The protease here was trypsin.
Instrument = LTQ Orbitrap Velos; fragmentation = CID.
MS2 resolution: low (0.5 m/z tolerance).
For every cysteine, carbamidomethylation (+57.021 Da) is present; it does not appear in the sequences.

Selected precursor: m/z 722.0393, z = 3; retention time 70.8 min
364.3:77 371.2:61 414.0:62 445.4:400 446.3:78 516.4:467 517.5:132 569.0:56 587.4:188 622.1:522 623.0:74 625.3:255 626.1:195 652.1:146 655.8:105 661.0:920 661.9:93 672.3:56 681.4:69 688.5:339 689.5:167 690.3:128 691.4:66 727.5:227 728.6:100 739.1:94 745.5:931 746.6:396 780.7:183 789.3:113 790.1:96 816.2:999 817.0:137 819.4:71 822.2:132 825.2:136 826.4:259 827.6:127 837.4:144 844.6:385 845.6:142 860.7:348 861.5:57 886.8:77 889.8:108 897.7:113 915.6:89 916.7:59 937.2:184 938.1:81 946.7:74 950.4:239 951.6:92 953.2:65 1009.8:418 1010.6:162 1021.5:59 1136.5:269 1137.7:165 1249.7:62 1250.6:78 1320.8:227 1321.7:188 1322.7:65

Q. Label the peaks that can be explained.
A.
ion	m/z
y3-NH3	371.2
y4	445.4
y4 isotope	446.3
y5	516.4
y5 isotope	517.5
b11 2+	569.0
y6	587.4
b12 2+	625.3
b13-H2O 2+	652.1
b13 2+	661.0
b7-H2O	672.3
y7	688.5
y7 isotope	689.5
y8-H2O	727.5
y8-H2O isotope	728.6
b15 2+	739.1
y8	745.5
y8 isotope	746.6
b16-H2O 2+	780.7
b16 2+	789.3
b17-H2O 2+	816.2
b8-H2O	819.4
y17-H2O 2+	822.2
b17 2+	825.2
b8	837.4
y9	844.6
y9 isotope	845.6
b18 2+	860.7
y10	915.6
y10 isotope	916.7
y19-H2O 2+	937.2
b9	950.4
b9 isotope	951.6
b20 2+	953.2
b21 2+	1009.8
b10	1021.5
b11	1136.5
b11 isotope	1137.7
b12	1249.7
b13	1320.8
b13 isotope	1321.7

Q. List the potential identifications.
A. SGETEDAFIADLAVGTAAGQIK
Estimated confidence: 90%

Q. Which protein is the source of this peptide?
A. phosphopyruvate hydratase (eno02, Q9LEK7), residues 374 to 395.

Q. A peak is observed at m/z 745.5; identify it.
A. That peak, m/z 745.5, is y8: the last 8 residues (GTAAGQIK), charge 1+.

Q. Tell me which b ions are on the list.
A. b8, b9, b10, b11, b12, b13, b15, b16, b17, b18, b20 and b21.